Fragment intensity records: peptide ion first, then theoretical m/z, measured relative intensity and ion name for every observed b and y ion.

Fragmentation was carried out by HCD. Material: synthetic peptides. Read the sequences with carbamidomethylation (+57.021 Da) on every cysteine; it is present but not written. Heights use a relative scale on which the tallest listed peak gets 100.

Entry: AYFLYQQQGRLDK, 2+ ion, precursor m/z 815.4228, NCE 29
147.113, 19 <y1>
235.108, 59 <b2>
262.140, 13 <y2>
375.224, 8 <y3>
382.176, 100 <b3>
486.765, 3 <y8++>
495.260, 30 <b4>
531.325, 5 <y4>
568.296, 24 <y9++>
588.346, 22 <y5>
624.838, 33 <y10++>
628.315, 4 <b10++>
658.324, 11 <b5>
698.373, 77 <y11++>
716.405, 25 <y6>
779.904, 19 <y12++>
844.464, 37 <y7>
914.441, 4 <b7>
972.522, 50 <y8>
1135.585, 83 <y9>
1248.670, 30 <y10>
1255.622, 6 <b10>
1368.706, 5 <b11>
1395.738, 18 <y11>
1483.733, 10 <b12>

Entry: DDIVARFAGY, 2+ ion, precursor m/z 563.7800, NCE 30
182.081, 18 <y1>
231.061, 21 <b2>
239.103, 20 <y2>
310.140, 2 <y3>
344.145, 30 <b3>
392.211, 2 <y7++>
443.214, 4 <b4>
448.753, 2 <y8++>
457.208, 1 <y4>
613.309, 13 <y5>
670.352, 6 <b6>
684.346, 79 <y6>
783.415, 100 <y7>
817.420, 6 <b7>
888.457, 17 <b8>
896.499, 13 <y8>
945.479, 10 <b9>

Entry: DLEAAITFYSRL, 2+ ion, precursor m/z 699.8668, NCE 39
132.102, 2 <y1>
229.118, 100 <b2>
288.203, 9 <y2>
358.161, 59 <b3>
375.235, 15 <y3>
429.198, 35 <b4>
500.235, 15 <b5>
538.298, 24 <y4>
685.367, 30 <y5>
786.414, 98 <y6>
899.499, 48 <y7>
970.536, 39 <y8>
1041.573, 39 <y9>
1170.615, 15 <y10>

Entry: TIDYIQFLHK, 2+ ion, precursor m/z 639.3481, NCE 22
147.113, 19 <y1>
215.139, 90 <b2>
284.172, 27 <y2>
330.166, 53 <b3>
397.256, 10 <y3>
474.769, 8 <y7++>
493.229, 24 <b4>
532.282, 92 <y8++>
544.324, 20 <y4>
588.824, 16 <y9++>
606.313, 9 <b5>
672.383, 36 <y5>
734.372, 3 <b6>
785.467, 24 <y6>
881.440, 3 <b7>
948.530, 21 <y7>
994.524, 2 <b8>
1063.557, 100 <y8>
1131.583, 8 <b9>

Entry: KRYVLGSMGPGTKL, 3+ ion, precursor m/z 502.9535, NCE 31
132.102, 19 <y1>
258.163, 32 <y5++>
260.197, 21 <y2>
274.171, 10 <b4++>
286.674, 21 <y6++>
330.713, 20 <b5++>
352.194, 6 <y7++>
359.224, 4 <b6++>
361.245, 6 <y3>
402.740, 12 <b7++>
418.266, 18 <y4>
424.221, 4 <y9++>
448.267, 5 <b3>
468.260, 8 <b8++>
496.771, 10 <b9++>
515.319, 60 <y5>
545.297, 4 <b10++>
547.335, 22 <b4>
572.340, 100 <y6>
573.808, 6 <b11++>
624.332, 14 <b12++>
660.419, 16 <b5>
688.379, 6 <b13++>
703.381, 25 <y7>
717.441, 19 <b6>
790.413, 17 <y8>
804.473, 23 <b7>
847.434, 48 <y9>
935.513, 9 <b8>
960.518, 7 <y10>
992.535, 17 <b9>